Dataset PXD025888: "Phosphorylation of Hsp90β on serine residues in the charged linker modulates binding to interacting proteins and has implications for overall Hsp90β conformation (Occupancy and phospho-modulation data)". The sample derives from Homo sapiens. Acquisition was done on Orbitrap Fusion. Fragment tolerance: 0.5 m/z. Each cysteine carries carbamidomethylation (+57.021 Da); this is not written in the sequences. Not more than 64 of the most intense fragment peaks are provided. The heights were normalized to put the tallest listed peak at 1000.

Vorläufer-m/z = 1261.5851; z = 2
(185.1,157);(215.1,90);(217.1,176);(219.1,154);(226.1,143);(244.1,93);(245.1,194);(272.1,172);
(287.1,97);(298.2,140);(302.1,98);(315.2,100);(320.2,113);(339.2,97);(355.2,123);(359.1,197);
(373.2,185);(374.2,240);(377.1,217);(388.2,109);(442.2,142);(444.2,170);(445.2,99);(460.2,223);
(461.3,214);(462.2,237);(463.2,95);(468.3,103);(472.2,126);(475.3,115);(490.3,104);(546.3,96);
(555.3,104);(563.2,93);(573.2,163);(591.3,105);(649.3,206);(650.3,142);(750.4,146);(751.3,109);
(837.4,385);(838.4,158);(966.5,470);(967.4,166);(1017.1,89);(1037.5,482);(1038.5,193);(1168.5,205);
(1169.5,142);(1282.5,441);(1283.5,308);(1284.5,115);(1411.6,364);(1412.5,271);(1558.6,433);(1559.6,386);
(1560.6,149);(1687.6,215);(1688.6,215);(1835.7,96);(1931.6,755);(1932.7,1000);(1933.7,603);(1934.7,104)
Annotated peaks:
| m/z | ion |
|---|---|
| 185.1 | y1 |
| 219.1 | b2 |
| 298.2 | y2 |
| 302.1 | b3-H2O |
| 320.2 | b3 |
| 359.1 | b4-H2O |
| 377.1 | b4 |
| 444.2 | y3-NH3 |
| 462.2 | a5 |
| 472.2 | b5-H2O |
| 490.3 | b5 |
| 563.2 | a6 |
| 573.2 | b6-H2O |
| 591.3 | b6 |
| 649.3 | y5 |
| 750.4 | y6 |
| 837.4 | y7 |
| 838.4 | y7 M+1 |
| 966.5 | y8 or y16 2+ |
| 1017.1 | y17 2+ |
| 1037.5 | y9 |
| 1038.5 | y9 M+1 |
| 1168.5 | y10 |
| 1169.5 | y10 M+1 |
| 1282.5 | y11 |
| 1283.5 | y11 M+1 |
| 1411.6 | y12 |
| 1412.5 | y12 M+1 |
| 1558.6 | y13 |
| 1559.6 | y13 M+1 |
| 1687.6 | y14 |
| 1688.6 | y14 M+1 |
| 1931.6 | y16 |
| 1932.7 | y16 M+1 |
Suggested sequence: FATGITPFEFENMAESTGMYLR(+10.01), confident, 99%
Formula: C107[13C]6H166N22[15N]4O35S2 | Precursor error: +0.9 ppm | Bonds covered: 16 of 21 | Species: Homo sapiens | Observed mass: 2521.156 Da | Order not shown by the fragments: F1-A2, P7-F8, A14-E15, G18-Y20